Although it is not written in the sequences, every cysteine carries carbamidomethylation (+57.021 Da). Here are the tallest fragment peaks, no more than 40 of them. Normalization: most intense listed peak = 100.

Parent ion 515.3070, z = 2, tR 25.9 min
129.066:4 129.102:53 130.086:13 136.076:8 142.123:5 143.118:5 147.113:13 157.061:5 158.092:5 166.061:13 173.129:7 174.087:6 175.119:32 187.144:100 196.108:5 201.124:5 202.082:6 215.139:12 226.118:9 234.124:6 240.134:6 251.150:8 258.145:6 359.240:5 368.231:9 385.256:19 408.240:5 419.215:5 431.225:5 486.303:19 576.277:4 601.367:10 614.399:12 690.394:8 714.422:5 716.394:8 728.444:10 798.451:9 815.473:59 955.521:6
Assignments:
mz,ion
175.119,y(1)
385.256,y(3)
486.303,y(4)
614.399,y(5)
728.444,y(6)
815.473,y(7)
408.240,y(7)²⁺
215.139,b(2)
158.092,y(1)-NH3
368.231,y(3)-NH3
798.451,y(7)-NH3
187.144,a(2)
173.129,int IS-CO
174.087,int SN-CO
201.124,int IS
202.082,int SN
431.225,int SNKT
Top hit: TISNKTPLR (0.99)
Mods: none
Calculated monoisotopic mass: 1028.5978 Da
Precursor mass error: +1.6 ppm
Matched intensity: 60%
Cleavages seen: 6 of 8
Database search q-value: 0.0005
Source protein: OmpA family protein (TDE_2028, Q73L37)
Observed mass: 1028.599 Da
Order not fixed by the main ion series: T1-I2, P7-L8

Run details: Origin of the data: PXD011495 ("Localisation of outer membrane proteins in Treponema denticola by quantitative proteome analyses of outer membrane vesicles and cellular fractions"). The sample was sourced from Treponema denticola ATCC 35405. The sample: strain: ATCC 35405. Proteins were proteolysed with trypsin. Tandem mass spectra were obtained on Q Exactive.